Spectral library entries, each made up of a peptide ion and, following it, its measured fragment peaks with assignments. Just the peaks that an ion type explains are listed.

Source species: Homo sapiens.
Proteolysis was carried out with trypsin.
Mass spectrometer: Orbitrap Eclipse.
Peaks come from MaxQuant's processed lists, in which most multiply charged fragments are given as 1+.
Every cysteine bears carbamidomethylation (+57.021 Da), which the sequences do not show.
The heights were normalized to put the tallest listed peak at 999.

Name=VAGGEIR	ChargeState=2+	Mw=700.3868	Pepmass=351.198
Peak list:
86.097: 62 immonium L/I | 102.056: 21 immonium E | 112.088: 17 immonium R-NH3 | 115.052: 36 GG internal | 129.067: 20 AG internal |
143.120: 508 a2 | 157.110: 11 y1-H2O | 158.094: 54 y1-NH3 | 171.115: 174 b2 | 175.121: 227 y1 |
186.090: 16 AGG internal | 187.073: 28 GE internal | 244.096: 141 GGE internal | 271.180: 124 y2-NH3 | 288.207: 467 y2 |
315.134: 82 AGGE internal | 357.182: 26 GGEI internal | 400.226: 28 y3-NH3 | 417.253: 19 y3 | 457.247: 20 y4-NH3 |
474.274: 72 y4 | 513.284: 10 y5-H2O | 514.270: 55 y5-NH3 | 531.296: 990 y5 | 584.321: 12 y6-H2O |
585.308: 43 y6-NH3 | 602.334: 999 y6
Confidence: 0.90